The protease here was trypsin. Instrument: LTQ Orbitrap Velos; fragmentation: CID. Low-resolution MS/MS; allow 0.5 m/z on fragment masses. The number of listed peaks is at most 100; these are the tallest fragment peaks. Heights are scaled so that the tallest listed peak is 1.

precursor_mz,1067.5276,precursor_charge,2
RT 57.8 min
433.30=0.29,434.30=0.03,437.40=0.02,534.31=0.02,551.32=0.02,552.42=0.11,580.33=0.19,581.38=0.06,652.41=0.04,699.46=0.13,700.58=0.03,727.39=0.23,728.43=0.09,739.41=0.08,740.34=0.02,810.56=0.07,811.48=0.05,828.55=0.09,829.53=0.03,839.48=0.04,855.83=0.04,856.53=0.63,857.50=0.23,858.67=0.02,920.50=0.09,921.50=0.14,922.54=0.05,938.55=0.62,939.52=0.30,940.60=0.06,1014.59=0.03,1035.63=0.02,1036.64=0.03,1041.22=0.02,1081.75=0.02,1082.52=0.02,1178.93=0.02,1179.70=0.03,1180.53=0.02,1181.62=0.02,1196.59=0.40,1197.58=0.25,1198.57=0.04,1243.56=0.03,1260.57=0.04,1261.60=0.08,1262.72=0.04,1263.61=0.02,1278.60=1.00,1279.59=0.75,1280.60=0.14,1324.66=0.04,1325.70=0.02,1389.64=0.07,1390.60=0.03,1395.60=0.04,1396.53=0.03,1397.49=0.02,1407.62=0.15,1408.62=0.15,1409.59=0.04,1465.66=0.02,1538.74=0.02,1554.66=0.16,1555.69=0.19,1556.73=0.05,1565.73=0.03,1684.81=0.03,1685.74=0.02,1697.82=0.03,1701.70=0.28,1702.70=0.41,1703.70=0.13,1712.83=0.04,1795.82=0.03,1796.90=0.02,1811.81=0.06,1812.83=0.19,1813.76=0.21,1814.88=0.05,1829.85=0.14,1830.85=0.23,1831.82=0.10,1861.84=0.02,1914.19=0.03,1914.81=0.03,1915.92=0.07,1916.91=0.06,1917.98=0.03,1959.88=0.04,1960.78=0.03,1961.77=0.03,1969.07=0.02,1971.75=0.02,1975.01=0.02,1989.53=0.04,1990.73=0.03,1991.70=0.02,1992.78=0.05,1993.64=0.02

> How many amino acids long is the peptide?
Residue count: 15.

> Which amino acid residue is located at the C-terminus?
The residue is arginine (R).

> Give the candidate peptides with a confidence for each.
[iTRAQ8plex]-QFFEPQDQASTNYVR [confident, 99%]

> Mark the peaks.
y4 (551.32) | y5 (652.41) | y6 (739.41) | y8 (938.55) | y11 (1278.60) | y12 (1407.62) | y13 (1554.66) | y14 (1701.70) | b1 (433.30) | b2 (580.33) | b3 (727.39) | b4 (856.53) | b7 (1196.59) | b8 (1324.66) | b9 (1395.60) | b12 (1697.82) | b14 (1959.88) | y4-NH3 (534.31) | y8-H2O (920.50) | y8-NH3 (921.50) | y11-H2O (1260.57) | y11-NH3 (1261.60) | y12-H2O (1389.64) | y14-NH3 (1684.81) | b4-NH3 (839.48) | b7-NH3 (1179.70) | b10-NH3 (1465.66) | b11-H2O (1565.73) | a2 (552.42) | a3 (699.46) | a4 (828.55) | a11 (1555.69) | b1 13C (434.30) | b2 13C (581.38) | b3 13C (728.43) | y6 13C (740.34) | b4 13C (857.50) | y8-NH3 13C (922.54) | y8 13C (939.52) | b7-NH3 13C (1180.53) | b7 13C (1197.58) | y11-NH3 13C (1262.72) | y11 13C (1279.59) | b8 13C (1325.70) | b9 13C (1396.53) | y12 13C (1408.62) | y14-NH3 13C (1685.74) | b14 13C (1960.78)

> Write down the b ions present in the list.
b1, b2, b3, b4, b7, b8, b9, b12 and b14.